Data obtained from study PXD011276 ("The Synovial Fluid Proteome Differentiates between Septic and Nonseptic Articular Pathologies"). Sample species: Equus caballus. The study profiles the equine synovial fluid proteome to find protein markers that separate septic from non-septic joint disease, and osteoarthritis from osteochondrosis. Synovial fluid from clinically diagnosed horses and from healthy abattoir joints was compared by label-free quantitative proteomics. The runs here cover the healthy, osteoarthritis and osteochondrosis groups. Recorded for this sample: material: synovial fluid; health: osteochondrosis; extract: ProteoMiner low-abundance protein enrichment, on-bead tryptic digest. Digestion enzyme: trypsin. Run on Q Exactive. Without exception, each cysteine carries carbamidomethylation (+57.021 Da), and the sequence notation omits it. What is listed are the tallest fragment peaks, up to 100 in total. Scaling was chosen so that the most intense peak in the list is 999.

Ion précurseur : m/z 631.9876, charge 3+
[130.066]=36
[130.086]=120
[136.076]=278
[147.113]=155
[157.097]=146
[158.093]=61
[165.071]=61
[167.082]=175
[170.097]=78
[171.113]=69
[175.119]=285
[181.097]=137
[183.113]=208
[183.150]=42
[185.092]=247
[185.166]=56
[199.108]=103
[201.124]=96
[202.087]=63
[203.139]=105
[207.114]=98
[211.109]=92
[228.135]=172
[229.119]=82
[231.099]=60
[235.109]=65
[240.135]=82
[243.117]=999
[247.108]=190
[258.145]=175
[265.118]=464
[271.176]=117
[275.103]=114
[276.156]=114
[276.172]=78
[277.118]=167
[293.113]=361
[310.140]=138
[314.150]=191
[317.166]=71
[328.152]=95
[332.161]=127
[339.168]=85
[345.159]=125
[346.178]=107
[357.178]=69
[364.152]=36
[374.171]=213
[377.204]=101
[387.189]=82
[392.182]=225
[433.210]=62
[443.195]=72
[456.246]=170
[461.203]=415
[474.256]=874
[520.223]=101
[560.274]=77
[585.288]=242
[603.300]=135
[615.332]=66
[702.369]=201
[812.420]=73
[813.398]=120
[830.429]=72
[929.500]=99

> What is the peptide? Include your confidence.
EYVLPSFEVQVEPTEK
Estimated probability: 0.99
Close rivals: none in contention

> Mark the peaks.
- y2-NH3++, 130.066
- y1-NH3+, 130.086
- imm(Y), 136.076
- y1+, 147.113
- PS-CO internal, 157.097
- PS-H2O internal, 167.082
- PT-CO internal, 171.113
- PT-H2O internal, 181.097
- PS internal, 185.092
- PT internal, 199.108
- SF-CO internal, 207.114
- VQ internal, 228.135
- y4-NH3++, 229.119
- TE internal, 231.099
- SF internal, 235.109
- y2-H2O+, 258.145
- a2+, 265.118
- b2-H2O+, 275.103
- y2+, 276.156
- FE internal, 277.118
- b2+, 293.113
- EPT-H2O internal, 310.140
- PSF-H2O internal, 314.150
- EPT internal, 328.152
- PSF internal, 332.161
- EVQ-H2O internal, 339.168
- EVQ internal, 357.178
- SFE internal, 364.152
- b3-H2O+, 374.171
- y3+, 377.204
- b3+, 392.182
- y4-H2O+, 456.246
- PSFE internal, 461.203
- y4+, 474.256
- PSFEV internal, 560.274
- y5-H2O+, 585.288
- y5+, 603.300
- y6+, 702.369
- y7-H2O+, 812.420
- y7-NH3+, 813.398
- y7+, 830.429
- y8+, 929.500

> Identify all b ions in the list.
b2 and b3.